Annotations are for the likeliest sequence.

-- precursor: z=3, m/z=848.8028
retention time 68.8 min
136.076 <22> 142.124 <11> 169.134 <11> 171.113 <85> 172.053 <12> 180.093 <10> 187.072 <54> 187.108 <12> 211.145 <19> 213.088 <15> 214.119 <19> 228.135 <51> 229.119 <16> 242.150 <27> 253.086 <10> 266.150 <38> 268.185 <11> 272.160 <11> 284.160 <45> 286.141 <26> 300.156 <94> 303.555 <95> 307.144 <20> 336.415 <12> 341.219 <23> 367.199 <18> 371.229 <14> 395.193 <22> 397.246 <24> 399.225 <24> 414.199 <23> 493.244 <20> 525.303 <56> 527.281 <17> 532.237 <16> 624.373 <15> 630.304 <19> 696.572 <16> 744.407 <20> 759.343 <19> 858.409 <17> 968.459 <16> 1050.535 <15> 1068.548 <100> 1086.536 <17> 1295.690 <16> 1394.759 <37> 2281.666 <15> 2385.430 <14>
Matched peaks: 307.144: y2, 493.244: y4, 630.304: y5, 759.343: y6, 858.409: y7, 1068.548: y9, 1295.690: y11, 1394.759: y12, 171.113: b2, 300.156: b3, 399.225: b4, 527.281: b5, 1050.535: y9-H2O, 272.160: a3, 371.229: a4, 266.150: int PSV-H2O, 284.160: int PSV, 286.141: int GEV, 341.219: int VLQ, 397.246: int PSVL, 414.199: int GEVQ, 525.303: int PSVLQ, 624.373: int PSVLQV
Sequences that fit: {"IGEVQPSVLQVVNLPIVEHSVC[Carbamidomethyl]K": "99%"}
Elemental formula: C113H190N30O34S | Share of listed intensity explained: 58% | Backbone bonds with an ion: 12 of 22 | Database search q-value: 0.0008 | Species: Equus caballus | Neutral mass: 2543.387 Da

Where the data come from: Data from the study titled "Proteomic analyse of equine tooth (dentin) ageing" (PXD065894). Sampled organism(s): Equus caballus. Recorded for this sample: material: dentin. The digesting enzyme was trypsin. Analysis was carried out on Q Exactive HF.